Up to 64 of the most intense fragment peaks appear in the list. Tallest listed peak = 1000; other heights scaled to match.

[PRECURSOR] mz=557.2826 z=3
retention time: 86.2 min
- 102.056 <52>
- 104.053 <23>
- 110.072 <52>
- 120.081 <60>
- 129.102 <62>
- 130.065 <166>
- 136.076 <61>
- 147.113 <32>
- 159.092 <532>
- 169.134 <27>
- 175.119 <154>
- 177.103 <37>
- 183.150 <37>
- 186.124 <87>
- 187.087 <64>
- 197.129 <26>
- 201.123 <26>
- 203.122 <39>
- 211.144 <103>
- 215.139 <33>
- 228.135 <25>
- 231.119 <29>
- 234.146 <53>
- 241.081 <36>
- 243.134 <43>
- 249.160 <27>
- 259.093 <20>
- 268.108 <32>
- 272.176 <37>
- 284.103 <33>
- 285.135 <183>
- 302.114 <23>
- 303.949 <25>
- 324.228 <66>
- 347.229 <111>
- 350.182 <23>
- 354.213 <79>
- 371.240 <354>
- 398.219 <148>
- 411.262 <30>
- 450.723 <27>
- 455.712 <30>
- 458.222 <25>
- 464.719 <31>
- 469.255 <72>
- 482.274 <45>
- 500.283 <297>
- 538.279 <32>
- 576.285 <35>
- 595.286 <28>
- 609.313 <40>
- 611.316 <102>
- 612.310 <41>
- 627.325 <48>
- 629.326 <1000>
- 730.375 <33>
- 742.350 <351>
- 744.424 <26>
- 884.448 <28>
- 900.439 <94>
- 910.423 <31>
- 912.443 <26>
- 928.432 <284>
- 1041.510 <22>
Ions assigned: imm. E = 102.056 | imm. H = 110.072 | imm. F = 120.081 | imm. W = 159.092 | internal-PV-CO = 169.134 | y1 = 175.119 | y3²⁺ = 186.124 | internal-PV = 197.129 | internal-IE-CO = 215.139 | internal-EE-H2O = 241.081 | internal-IE = 243.134 | internal-EE = 259.093 | b2 = 285.135 | internal-DW = 302.114 | y3-NH3 = 354.213 | y3 = 371.240 | b3 = 398.219 | b8-H2O²⁺ = 455.712 | b8²⁺ = 464.719 | b4 = 469.255 | y4-H2O = 482.274 | y4 = 500.283 | b5-H2O = 538.279 | b6-H2O = 609.313 | y5-H2O = 611.316 | b6 = 627.325 | y5 = 629.326 | b7 = 742.350 | a8 = 900.439 | b8-H2O = 910.423 | b8 = 928.432 | b9 = 1041.510
Proposed sequence: FHLASADWIEEPVR, near certain
Precursor error: -0.0 ppm | Bonds covered: 10 of 13 | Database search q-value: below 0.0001 | From protein: Large ribosomal subunit protein mL62 (Mrpl58, Q8R035) | Location: 103-116 | Species: Mus musculus | Measured neutral mass: 1668.826 Da

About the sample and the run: The origin of the sample is Mus musculus. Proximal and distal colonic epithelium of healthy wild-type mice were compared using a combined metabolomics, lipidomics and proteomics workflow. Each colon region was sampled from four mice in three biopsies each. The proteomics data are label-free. Sample conditions: genotype: wild type; health: healthy. The sample was digested using trypsin. Fragment spectra were generated by HCD and measured on Q Exactive HF-X.